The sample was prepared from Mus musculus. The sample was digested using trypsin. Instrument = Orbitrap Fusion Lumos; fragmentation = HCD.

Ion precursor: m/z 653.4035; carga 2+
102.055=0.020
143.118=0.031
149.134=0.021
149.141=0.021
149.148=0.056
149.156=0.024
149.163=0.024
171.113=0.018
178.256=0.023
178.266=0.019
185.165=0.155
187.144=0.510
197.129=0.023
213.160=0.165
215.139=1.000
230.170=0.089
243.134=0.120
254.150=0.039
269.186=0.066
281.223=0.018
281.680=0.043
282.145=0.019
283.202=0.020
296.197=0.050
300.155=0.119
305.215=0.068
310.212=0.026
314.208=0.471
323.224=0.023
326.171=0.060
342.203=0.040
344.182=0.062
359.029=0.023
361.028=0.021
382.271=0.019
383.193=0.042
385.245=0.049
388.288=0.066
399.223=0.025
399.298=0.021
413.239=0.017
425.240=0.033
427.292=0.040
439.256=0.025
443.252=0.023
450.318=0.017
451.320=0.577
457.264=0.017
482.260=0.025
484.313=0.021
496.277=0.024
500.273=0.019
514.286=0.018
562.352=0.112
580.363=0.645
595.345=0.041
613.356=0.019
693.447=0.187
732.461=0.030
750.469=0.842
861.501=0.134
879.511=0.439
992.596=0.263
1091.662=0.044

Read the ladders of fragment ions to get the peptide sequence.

Neutral precursor mass: 1304.792 Da, from m/z 653.4035 at charge 2+.

y ladder from the C-terminus, baseline water + proton = 19.018:
y1 451.320: +432.302 = K(+304.21)
y2 580.363: +129.043 = E
y3 693.447: +113.084 = L/I
y4 750.469: +57.022 = G
y5 879.511: +129.042 = E
y6 992.596: +113.085 = L/I
y7 1091.662: +99.066 = V
Difference between MH+ and the last y ion: 214.14 = a mass that would fit L/I + T

In the b series, reading runs from the N-terminus and begins at a proton (1.007):
b2 215.139: +214.132 = a mass that would fit L/I + T
b3 314.208: +99.069 = V
b4 427.292: +113.084 = L/I
b ion 613.356: +186.064 = a mass that would fit W, or A + D, or E + G
Difference between MH+ less water and the last b ion: 674.43 = an unread stretch

Sequence with mass gaps: [gap 214.132]VLEGLEK[TMTpro]. Any L could be I.

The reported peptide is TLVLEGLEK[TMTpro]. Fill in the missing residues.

TL weighs 214.132, for the gap of 214.132.
The whole peptide comes to 1304.788 Da, against 1304.792 measured.

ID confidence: 99%
Explained peaks:
y1: 451.320
y2: 580.363
y3: 693.447
y4: 750.469
y5: 879.511
y6: 992.596
y7: 1091.662
b2: 215.139
b3: 314.208
b4: 427.292
b6: 613.356
y2-H2O: 562.352
y4-H2O: 732.461
y5-H2O: 861.501
b2-H2O: 197.129
b3-H2O: 296.197
b6-H2O: 595.345
a2: 187.144
a4: 399.298
int(GL-CO): 143.118
int(GL): 171.113
int(LV-CO): 185.165
int(LV): 213.160
int(LE): 243.134
int(LEG-H2O): 282.145
int(LEG): 300.155
int(VLE): 342.203
int(VLEG): 399.223
int(LEGL): 413.239
imm E: 102.055
tag ion: 305.215